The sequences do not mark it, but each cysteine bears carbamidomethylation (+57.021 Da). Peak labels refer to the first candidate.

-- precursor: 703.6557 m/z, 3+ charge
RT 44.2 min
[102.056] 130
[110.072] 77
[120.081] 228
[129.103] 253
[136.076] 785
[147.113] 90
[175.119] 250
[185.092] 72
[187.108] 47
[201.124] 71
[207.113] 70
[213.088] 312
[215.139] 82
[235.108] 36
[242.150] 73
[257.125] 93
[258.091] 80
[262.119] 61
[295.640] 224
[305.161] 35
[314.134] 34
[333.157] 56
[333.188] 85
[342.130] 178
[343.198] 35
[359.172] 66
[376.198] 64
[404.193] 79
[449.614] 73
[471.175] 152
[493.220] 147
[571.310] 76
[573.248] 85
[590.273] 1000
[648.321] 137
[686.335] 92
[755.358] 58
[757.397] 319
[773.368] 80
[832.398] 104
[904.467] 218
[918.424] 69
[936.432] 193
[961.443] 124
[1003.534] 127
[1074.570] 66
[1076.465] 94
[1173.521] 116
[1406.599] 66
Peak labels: y1 +R = 175.119, y3 +SA = 333.188, y4 +C = 493.220, y5 +P = 590.273, y5 2+ = 295.640, y7 +EL = 832.398, y8 +E = 961.443, y9 +D = 1076.465, y10 +P = 1173.521, b3 +KDV = 343.198, b5 +DI = 571.310, b6 +D = 686.335, b7 +S = 773.368, b8 +Y = 936.432, b12 = 1406.599, y5-NH3 = 573.248, b7-H2O = 755.358, b8-H2O = 918.424, internal PD-CO = 185.092, internal PD = 213.088, internal PC = 258.091, internal PDE = 342.130, internal PDEE = 471.175, imm E = 102.056, imm Y = 136.076
Peptide call: KDVDIDSYPDEELPCSAR
Conf.: very strong
Other possibilities: none in contention
Formula: C88H137N23O35S
Error: +4.0 ppm
Explained intensity: 65%
Bond coverage: 13 of 17
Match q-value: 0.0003
Source protein: Thrombospondin-4 (THBS4, F7E0P3)
Protein positions: 463-480
Species: Equus caballus
Termini: one end was not made by the enzyme
Order not shown by the fragments: K1-V3, D4-I5, S16-A17

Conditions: The sample was prepared from Equus caballus. Sample details: material: synovial fluid; extract: ProteoMiner depleted. Cleavage enzyme: trypsin. Instrument | Q Exactive.